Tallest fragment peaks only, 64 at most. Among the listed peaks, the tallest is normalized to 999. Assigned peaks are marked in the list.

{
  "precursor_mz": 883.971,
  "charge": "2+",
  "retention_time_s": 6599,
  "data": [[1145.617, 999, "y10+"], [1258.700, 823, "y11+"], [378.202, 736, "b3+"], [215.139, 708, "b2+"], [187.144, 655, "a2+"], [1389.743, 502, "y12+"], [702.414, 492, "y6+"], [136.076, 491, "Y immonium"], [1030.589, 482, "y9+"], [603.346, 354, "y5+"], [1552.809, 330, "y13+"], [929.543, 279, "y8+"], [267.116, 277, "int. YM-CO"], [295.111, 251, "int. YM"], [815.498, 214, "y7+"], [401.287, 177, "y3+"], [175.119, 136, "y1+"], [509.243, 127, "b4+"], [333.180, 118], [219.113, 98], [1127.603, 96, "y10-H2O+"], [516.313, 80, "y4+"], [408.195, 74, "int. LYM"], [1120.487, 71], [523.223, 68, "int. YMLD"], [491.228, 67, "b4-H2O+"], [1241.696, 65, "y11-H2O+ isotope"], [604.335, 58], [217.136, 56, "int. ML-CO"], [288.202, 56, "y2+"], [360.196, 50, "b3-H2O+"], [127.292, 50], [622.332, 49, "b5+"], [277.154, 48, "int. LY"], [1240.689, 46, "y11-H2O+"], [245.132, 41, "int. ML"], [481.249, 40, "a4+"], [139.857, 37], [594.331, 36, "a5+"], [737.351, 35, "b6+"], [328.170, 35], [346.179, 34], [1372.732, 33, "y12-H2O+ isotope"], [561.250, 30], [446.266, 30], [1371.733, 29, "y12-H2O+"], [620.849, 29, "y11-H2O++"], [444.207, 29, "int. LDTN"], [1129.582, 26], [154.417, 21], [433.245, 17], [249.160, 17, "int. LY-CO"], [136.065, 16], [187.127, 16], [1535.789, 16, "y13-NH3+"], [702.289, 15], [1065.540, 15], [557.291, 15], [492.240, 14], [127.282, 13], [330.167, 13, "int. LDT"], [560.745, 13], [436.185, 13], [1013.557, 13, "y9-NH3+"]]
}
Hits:
* TLYMLDTNIVSDLLR, 99%
PTMs: none | Formula: C78H131N19O25S | Monoisotopic mass: 1765.9284 Da | Share of listed intensity explained: 92% | Backbone bonds with an ion: 13 of 14 | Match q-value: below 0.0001 | Observed mass: 1765.927 Da | Order not fixed by the main ion series: T1-L2

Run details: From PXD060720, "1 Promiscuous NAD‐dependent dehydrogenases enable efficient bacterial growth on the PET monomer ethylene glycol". Source organism: Paracoccus denitrificans SD1. The sample: material: cells. enzyme=trypsin. Spectra from Orbitrap Exploris 480, fragmentation method HCD.